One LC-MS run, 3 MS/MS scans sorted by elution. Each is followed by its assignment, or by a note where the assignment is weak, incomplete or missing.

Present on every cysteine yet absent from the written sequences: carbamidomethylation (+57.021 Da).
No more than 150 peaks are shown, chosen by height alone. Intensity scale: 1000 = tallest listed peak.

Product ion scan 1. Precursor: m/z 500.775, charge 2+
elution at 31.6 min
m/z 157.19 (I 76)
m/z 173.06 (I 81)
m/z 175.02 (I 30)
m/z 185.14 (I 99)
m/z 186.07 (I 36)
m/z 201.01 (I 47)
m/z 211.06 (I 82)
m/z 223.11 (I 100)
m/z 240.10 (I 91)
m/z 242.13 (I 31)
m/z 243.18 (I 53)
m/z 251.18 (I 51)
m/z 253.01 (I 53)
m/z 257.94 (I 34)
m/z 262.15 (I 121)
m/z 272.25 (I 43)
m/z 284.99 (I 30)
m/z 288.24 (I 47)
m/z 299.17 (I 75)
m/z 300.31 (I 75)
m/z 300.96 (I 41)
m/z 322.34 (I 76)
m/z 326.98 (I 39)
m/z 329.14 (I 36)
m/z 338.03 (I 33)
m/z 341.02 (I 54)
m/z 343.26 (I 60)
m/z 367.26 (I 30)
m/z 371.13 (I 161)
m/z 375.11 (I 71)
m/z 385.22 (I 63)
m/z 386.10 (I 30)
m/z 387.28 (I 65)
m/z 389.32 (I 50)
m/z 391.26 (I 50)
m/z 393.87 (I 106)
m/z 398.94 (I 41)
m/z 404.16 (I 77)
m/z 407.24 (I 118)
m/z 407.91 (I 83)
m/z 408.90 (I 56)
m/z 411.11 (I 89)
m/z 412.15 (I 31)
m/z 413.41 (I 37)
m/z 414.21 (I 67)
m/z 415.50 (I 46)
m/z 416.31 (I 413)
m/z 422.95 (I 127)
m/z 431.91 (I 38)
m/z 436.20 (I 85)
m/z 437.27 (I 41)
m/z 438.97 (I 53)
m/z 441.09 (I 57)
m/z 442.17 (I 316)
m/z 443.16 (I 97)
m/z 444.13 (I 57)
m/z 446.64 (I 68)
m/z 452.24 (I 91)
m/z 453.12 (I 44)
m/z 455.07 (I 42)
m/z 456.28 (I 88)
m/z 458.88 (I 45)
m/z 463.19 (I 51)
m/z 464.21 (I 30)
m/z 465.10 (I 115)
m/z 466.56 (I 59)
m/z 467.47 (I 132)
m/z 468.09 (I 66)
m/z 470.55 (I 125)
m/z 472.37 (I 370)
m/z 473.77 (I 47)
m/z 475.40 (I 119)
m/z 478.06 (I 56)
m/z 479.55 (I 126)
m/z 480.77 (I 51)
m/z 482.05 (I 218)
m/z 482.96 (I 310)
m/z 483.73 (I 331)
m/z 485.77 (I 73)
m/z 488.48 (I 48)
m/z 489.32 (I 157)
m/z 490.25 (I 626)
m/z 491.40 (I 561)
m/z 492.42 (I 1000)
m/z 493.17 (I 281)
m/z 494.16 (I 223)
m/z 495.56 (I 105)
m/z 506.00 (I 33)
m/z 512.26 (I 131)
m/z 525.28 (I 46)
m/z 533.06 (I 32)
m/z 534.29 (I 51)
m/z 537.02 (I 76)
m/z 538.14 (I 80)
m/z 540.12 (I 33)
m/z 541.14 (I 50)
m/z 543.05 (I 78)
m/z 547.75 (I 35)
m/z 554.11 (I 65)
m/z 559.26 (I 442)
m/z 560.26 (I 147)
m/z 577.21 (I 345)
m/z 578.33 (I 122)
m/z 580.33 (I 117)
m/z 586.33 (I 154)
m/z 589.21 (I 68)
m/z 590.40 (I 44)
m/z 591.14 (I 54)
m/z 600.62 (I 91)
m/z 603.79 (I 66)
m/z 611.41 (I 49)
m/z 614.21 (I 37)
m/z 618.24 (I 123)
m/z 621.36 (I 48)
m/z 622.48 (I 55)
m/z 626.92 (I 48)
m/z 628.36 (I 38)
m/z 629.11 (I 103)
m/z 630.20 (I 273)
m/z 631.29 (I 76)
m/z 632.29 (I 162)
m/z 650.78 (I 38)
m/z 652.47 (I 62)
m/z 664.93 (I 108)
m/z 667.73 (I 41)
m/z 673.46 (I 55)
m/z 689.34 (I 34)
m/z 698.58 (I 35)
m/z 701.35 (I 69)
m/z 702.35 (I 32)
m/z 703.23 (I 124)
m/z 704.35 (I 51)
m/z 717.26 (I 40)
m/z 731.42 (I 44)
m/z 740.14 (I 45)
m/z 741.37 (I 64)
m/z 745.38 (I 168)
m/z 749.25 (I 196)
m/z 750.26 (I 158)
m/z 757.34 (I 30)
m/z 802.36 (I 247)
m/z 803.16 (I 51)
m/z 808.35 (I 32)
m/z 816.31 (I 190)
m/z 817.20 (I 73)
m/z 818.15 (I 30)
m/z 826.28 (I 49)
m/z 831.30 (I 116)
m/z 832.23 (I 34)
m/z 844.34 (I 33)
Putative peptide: LADAAGDVIR
Estimated probability: 65%
Alternative assignments: IADAGADIVR (35%)
Another sequence also explains some of the peaks.
Peaks accounted for (first sequence): y1+ at 175.02; b2+ at 185.14; y2+ at 288.24; b4+ at 371.13; y3+ at 387.28; b5+ at 442.17; b5+ M+1 at 443.16; y5+ at 559.26; y5+ M+1 at 560.26; b7+ at 614.21; y6+ at 630.20; y6+ M+1 at 631.29; y7+ at 701.35; y7+ M+1 at 702.35; b9-H2O+ at 808.35; y8+ at 816.31; y8+ M+1 at 817.20

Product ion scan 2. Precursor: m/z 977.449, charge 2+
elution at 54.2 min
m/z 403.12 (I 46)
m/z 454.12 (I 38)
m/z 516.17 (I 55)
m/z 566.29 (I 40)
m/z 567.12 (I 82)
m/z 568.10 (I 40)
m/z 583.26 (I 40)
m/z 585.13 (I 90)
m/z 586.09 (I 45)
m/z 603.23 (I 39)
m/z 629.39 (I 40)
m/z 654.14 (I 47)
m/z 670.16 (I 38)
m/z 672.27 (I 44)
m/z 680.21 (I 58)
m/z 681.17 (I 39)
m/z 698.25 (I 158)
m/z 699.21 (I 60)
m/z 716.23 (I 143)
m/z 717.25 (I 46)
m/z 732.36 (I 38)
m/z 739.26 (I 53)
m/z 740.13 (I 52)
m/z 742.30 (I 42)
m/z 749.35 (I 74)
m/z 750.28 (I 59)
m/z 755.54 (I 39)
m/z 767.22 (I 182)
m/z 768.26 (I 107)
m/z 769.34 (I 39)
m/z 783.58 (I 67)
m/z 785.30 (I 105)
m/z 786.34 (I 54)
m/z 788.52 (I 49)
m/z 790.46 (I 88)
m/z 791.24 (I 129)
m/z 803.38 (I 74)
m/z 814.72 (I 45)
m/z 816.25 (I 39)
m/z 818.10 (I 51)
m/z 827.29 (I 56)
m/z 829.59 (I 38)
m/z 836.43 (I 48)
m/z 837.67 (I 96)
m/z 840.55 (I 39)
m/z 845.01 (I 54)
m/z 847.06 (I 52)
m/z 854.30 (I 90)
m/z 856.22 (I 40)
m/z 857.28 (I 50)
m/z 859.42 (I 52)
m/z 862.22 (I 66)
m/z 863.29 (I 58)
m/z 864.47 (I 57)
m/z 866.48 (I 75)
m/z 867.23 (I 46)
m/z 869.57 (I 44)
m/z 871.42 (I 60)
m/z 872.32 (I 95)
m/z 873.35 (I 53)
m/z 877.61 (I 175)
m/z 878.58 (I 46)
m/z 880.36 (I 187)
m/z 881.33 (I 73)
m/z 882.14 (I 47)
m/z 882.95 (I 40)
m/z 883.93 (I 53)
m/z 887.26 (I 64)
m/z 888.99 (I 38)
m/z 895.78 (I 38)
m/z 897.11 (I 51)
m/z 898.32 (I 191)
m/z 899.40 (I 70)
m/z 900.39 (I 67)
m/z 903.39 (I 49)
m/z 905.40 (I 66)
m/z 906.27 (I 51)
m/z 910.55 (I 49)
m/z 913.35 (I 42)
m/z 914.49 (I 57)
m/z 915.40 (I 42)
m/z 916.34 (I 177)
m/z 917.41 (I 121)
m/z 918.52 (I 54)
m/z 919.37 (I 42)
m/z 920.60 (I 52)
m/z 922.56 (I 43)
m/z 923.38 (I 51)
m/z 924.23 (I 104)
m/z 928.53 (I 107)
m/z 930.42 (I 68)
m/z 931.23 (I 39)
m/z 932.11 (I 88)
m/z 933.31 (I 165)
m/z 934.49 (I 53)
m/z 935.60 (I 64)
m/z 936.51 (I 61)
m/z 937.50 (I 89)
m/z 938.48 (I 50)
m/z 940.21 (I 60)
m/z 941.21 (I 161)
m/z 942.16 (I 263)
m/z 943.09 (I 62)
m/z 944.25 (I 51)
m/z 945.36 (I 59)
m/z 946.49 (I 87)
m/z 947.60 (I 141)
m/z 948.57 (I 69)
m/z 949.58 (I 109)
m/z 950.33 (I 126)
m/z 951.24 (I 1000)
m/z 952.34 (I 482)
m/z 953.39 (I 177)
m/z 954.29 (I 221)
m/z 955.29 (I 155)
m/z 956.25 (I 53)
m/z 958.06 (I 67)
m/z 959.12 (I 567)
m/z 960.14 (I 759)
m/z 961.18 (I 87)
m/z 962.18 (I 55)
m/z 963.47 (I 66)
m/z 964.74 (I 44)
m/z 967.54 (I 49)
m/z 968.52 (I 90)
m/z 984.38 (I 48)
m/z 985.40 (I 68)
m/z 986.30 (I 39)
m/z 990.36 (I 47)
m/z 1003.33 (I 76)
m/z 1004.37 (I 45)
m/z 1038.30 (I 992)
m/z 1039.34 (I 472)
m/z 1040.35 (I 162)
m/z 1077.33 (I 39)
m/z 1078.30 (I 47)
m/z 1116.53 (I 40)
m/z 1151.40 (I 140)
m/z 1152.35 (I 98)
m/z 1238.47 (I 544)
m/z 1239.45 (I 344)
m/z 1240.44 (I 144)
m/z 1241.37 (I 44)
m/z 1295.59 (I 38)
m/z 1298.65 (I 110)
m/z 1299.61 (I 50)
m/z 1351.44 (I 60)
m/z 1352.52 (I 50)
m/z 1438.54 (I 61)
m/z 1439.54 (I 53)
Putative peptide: LSEADSISLSPDSDDFAGK
Estimated probability: 99%
Alternative assignments: none close
Peaks accounted for: b5+ at 516.17; b6-H2O+ at 585.13; b6-H2O+ M+1 at 586.09; b6+ at 603.23; b7-H2O+ at 698.25; b7-H2O+ M+1 at 699.21; b7+ at 716.23; b7+ M+1 at 717.25; y7+ at 739.26; b8-H2O+ at 785.30; b8-H2O+ M+1 at 786.34; y8+ at 854.30; b9-H2O+ at 898.32; b9-H2O+ M+1 at 899.40; b9+ at 916.34; b9+ M+1 at 917.41; y9-H2O+ at 933.31; y9-H2O+ M+1 at 934.49; y9+ at 951.24; y9+ M+1 at 952.34; parent-H2O++ at 968.52; b10-H2O+ at 985.40; b10-H2O+ M+1 at 986.30; b10+ at 1003.33; b10+ M+1 at 1004.37; y10+ at 1038.30; y10+ M+1 at 1039.34; y11+ at 1151.40; y11+ M+1 at 1152.35; y12+ at 1238.47; y12+ M+1 at 1239.45; y13+ at 1351.44; y13+ M+1 at 1352.52; y14+ at 1438.54; y14+ M+1 at 1439.54

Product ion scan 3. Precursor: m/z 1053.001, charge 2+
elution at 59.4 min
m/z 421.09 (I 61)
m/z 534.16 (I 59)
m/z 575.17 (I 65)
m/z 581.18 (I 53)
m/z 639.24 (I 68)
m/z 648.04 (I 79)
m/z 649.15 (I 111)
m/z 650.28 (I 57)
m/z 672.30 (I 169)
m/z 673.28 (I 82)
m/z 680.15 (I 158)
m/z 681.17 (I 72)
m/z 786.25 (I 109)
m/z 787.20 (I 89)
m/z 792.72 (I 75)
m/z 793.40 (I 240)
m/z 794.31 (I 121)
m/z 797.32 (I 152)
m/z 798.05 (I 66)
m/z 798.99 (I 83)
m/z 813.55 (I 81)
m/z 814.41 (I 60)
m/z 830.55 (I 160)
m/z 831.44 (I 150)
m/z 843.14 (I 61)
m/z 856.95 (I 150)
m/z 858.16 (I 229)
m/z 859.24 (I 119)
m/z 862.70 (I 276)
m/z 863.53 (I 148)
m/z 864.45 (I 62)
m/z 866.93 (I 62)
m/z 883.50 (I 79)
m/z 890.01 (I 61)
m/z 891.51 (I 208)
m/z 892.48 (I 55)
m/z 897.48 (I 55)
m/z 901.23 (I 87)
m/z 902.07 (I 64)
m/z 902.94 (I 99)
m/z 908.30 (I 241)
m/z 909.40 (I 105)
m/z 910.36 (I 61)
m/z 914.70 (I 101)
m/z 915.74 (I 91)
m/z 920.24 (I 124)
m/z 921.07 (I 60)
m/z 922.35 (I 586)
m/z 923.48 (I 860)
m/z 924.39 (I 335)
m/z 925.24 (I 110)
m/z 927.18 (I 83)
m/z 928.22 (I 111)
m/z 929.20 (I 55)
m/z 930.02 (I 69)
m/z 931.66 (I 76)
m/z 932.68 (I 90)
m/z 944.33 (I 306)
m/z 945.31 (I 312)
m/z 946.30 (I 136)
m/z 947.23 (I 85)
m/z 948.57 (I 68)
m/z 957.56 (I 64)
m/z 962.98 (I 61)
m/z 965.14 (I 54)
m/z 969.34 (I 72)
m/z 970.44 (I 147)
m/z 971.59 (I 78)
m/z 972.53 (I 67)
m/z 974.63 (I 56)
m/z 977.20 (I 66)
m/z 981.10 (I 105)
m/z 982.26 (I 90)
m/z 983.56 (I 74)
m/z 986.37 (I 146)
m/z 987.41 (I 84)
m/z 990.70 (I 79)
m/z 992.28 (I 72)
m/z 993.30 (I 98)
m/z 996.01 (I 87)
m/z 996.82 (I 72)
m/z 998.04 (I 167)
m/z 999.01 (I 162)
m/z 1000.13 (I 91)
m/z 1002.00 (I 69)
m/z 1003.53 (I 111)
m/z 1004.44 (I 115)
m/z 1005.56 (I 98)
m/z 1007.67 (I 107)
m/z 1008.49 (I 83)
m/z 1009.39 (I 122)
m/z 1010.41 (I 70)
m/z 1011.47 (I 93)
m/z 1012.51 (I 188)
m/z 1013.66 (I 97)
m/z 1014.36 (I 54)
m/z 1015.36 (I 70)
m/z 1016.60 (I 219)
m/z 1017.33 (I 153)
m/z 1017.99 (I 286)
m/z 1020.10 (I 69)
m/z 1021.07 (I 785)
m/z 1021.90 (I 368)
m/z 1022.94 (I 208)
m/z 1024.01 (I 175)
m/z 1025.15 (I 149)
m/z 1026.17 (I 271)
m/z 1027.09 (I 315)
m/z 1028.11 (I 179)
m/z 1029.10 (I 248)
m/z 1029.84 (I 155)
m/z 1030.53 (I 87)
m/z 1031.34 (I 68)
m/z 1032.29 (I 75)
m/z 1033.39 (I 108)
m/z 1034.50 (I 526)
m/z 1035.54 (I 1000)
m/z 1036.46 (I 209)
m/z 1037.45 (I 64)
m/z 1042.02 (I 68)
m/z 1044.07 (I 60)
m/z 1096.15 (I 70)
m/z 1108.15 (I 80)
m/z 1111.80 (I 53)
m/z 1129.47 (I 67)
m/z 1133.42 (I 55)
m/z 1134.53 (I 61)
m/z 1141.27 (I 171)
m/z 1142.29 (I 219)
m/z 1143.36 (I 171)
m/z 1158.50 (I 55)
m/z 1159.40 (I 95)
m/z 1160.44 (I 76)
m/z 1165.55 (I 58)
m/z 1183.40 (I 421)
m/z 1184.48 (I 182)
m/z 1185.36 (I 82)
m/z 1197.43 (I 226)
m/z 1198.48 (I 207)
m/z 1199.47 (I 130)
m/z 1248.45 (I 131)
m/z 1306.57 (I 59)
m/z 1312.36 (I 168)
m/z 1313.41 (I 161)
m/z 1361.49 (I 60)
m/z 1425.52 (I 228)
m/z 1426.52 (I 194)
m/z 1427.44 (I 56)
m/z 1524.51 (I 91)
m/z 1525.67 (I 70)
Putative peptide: VCPSHVLDFQPGEAFM(+15.99)VR
Estimated probability: 90%
Alternative assignments: none close
Peaks accounted for: y3+ at 421.09; b5+ at 581.18; y5+ at 639.24; b6+ at 680.15; b6+ M+1 at 681.17; b7+ at 793.40; b7+ M+1 at 794.31; b8+ at 908.30; b8+ M+1 at 909.40; y8+ at 922.35; y16++ at 923.48; y17++ at 1003.53; y9-H2O+ at 1032.29; y9-NH3+ at 1033.39; b10+ at 1183.40; b10+ M+1 at 1184.48; y10+ at 1197.43; y10+ M+1 at 1198.48; y11+ at 1312.36; y11+ M+1 at 1313.41; y12+ at 1425.52; y12+ M+1 at 1426.52; y13+ at 1524.51; y13+ M+1 at 1525.67

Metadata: enzyme=trypsin. Ions fragmented via CID. Fragment masses are of low resolution, good to about 0.5 m/z.